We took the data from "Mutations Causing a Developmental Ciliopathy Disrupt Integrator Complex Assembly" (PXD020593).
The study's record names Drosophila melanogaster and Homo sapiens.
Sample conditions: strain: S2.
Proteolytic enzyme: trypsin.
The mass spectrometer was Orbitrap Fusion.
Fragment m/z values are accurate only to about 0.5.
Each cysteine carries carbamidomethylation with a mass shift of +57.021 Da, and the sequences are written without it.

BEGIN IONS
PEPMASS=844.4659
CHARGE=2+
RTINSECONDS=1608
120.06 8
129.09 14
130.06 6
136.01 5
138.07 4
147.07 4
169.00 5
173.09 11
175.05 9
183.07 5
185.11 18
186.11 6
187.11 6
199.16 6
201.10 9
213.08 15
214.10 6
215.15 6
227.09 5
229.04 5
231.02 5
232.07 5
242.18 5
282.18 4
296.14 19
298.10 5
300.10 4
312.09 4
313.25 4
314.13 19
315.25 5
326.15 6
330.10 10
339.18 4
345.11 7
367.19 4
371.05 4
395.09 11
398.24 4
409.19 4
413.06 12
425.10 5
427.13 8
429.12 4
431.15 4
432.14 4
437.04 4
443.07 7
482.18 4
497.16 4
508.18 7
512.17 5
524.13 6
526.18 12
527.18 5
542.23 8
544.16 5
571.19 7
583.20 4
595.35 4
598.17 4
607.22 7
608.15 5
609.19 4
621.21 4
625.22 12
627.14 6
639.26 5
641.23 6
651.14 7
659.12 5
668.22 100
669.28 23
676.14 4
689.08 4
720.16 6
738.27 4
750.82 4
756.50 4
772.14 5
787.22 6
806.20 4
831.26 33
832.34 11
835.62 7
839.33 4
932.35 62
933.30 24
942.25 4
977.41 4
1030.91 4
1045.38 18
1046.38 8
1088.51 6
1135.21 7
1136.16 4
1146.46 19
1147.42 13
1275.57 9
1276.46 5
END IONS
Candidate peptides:
* IVTVETITYPPEIGR | almost certain, 99%
Modified residues: none
Calculated monoisotopic mass: 1686.9192 Da
Explained intensity: 54%
Bonds covered: 11 of 14
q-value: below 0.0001
Species: Drosophila melanogaster
Annotated peaks: 136.01 [imm Y], 175.05 [y1+], 185.11 [a2+], 213.08 [b2+], 296.14 [b3-H2O+], 314.13 [b3+], 345.11 [y3+], 395.09 [b4-H2O+], 413.06 [b4+], 524.13 [b5-H2O+], 542.23 [b5+], 571.19 [y5+], 625.22 [b6-H2O+], 668.22 [y6+], 669.28 [y6+ M+1], 831.26 [y7+], 832.34 [y7+ M+1], 839.33 [b8-H2O+], 932.35 [y8+], 933.30 [y8+ M+1], 1045.38 [y9+], 1046.38 [y9+ M+1], 1146.46 [y10+], 1147.42 [y10+ M+1], 1275.57 [y11+], 1276.46 [y11+ M+1]